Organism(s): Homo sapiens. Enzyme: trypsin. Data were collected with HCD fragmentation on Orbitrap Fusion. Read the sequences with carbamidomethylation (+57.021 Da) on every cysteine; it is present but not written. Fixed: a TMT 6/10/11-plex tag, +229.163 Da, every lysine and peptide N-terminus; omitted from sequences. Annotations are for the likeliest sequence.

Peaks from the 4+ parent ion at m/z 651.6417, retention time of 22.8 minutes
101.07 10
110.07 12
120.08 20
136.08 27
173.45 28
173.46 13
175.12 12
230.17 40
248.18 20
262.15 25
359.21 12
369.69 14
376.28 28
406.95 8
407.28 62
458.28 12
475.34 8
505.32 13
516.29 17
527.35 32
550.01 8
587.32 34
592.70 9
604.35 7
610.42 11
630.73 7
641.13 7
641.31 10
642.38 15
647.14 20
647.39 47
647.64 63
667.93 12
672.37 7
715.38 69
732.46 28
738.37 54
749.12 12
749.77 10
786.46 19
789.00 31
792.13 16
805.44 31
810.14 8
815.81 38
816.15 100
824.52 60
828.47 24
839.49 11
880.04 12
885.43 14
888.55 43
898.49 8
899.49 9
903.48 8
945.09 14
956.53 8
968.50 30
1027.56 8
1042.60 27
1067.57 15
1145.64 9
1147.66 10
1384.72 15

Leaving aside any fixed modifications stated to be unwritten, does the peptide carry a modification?
None.

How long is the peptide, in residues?
It has 14 residues.

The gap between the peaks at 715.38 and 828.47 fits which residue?
Difference 113.09, in line with leucine or isoleucine (L/I) (residue mass 113.08).

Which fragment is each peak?
y1 +K at 376.28, y2 +E at 505.32, y4^2+ +KK at 610.42, y4^3+ at 407.28, y5^2+ +D at 667.93, y6^2+ +E at 732.46, y7^2+ +L at 789.00, y8^2+ +A at 824.52, y8^3+ at 550.01, y9^2+ +Q at 888.55, y9^3+ at 592.70, y10^2+ +I at 945.09, y13^3+ +VEQ at 749.12, b1 +E at 359.21, b2 +V at 458.28, b3 +E at 587.32, b4 +Q at 715.38, b5 +I at 828.47, b6 +Q at 956.53, b7 +A at 1027.56, b10 +LED at 1384.72, y9-17^2+ at 880.04, precursor-18^4+ at 647.14, precursor-17^4+ at 647.39, Q immonium at 101.07, cleaved tag at 230.17, precursor-17^4+ M+1 at 647.64

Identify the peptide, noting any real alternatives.
#1 EVEQIQALEDKKEK	0.99